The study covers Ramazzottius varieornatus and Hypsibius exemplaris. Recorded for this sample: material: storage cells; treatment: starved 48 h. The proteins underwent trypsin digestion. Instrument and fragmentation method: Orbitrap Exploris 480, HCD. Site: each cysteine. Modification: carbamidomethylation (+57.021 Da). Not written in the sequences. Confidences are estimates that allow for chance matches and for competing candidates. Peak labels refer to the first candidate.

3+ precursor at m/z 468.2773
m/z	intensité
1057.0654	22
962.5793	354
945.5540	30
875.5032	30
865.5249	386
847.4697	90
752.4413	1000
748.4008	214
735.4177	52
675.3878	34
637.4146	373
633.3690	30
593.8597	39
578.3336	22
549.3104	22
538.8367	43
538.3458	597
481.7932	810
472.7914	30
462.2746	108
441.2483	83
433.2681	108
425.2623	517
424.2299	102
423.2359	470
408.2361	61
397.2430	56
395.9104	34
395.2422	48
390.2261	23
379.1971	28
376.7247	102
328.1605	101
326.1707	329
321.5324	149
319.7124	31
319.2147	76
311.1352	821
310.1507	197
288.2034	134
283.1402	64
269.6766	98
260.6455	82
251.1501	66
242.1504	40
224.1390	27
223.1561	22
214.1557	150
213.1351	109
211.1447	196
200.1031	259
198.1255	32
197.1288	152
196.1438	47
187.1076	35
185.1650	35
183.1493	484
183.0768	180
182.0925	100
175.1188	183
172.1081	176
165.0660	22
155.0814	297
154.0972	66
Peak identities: [(175.12, "y1+ +R"), (288.20, "y2+ +I"), (425.26, "y3+ +H"), (213.14, "y3++"), (538.35, "y4+ +L"), (269.68, "y4++"), (637.41, "y5+ +V"), (319.21, "y5++"), (752.44, "y6+ +D"), (376.72, "y6++"), (865.52, "y7+ +L"), (433.27, "y7++"), (962.58, "y8+ +P"), (481.79, "y8++"), (200.10, "b2+ +QA"), (328.16, "b3+ +Q"), (441.25, "b4+ +L"), (408.24, "y3-NH3+"), (735.42, "y6-NH3+"), (945.55, "y8-NH3+"), (472.79, "y8-H2O++"), (182.09, "b2-H2O+"), (183.08, "b2-NH3+"), (310.15, "b3-H2O+"), (311.14, "b3-NH3+"), (423.24, "b4-H2O+"), (633.37, "b6-H2O+"), (748.40, "b7-H2O+"), (847.47, "b8-H2O+"), (549.31, "b10-H2O++"), (172.11, "a2+"), (462.27, "precursor-H2O+++"), (183.15, "internal LP-CO"), (211.14, "internal LP"), (214.16, "internal QL-CO"), (223.16, "internal LH-CO"), (242.15, "internal QL"), (251.15, "internal LH"), (326.17, "internal PLD"), (675.39, "internal PLDVLH")]
Proposed sequence: QAQLPLDVLHIR (prob. 0.99)
Chemical formula: C63H107N19O17
Precursor mass error: +0.6 ppm
Explained intensity: 86%
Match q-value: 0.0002
Taxon: Ramazzottius varieornatus
Order not shown by the fragments: Q1-A2